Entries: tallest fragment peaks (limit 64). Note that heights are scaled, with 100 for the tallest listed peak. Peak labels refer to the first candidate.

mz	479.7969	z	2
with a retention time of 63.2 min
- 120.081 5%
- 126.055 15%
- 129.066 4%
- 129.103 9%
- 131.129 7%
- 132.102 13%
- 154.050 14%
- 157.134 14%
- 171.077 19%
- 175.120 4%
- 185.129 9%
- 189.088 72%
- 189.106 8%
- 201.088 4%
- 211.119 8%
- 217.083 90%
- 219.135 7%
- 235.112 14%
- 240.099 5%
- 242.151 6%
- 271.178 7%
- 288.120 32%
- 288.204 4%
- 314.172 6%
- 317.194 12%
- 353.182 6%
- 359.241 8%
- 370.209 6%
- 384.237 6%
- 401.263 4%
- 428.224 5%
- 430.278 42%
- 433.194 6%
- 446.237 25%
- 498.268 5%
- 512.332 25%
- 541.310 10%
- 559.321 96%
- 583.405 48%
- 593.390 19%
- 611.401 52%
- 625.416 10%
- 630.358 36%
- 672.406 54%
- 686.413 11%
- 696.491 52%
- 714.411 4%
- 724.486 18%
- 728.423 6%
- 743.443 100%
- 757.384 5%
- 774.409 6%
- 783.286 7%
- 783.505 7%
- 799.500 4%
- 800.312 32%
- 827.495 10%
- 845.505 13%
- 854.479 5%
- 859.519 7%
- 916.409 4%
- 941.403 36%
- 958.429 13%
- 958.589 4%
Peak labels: 132.102 y(1) +I; 235.112 y(2) +C; 859.519 y(7); 384.237 b(3) +VQR; 512.332 b(4) +K; 611.401 b(5) +V; 724.486 b(6) +I; 827.495 b(7) +C; 593.390 b(5)-H2O; 583.405 a(5); 696.491 a(6); 799.500 a(7); 958.589 precursor
First choice: VQRKVICI
Confidence: 90%
Alternatives: none found
Modifications: none | Molecular formula: C42H79N13O10S | From protein: Aldo-keto reductase family 1 member A1 (AKR1A1, P14550) | Organism: Homo sapiens | Measured neutral mass: 957.579 Da | Stretches of unproven order: Q2-R3
Likely also present: SEALEAARI [z=2] - 217.083 b(2); 288.120 b(3); 288.204 y(2); 359.241 y(3); 430.278 y(4); 559.321 y(5); 672.406 y(6); 743.443 y(7)

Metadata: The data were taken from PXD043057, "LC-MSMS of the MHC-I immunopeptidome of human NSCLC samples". Sampled organism(s): Homo sapiens. Recorded for this sample: material: lung tumor tissue; clinical group: non-small cell lung carcinoma; extract: MHC class I immunoprecipitation (W6/32), eluted peptides. A protease was not used on the sample before the peptides were measured. Spectra were acquired on orbitrap.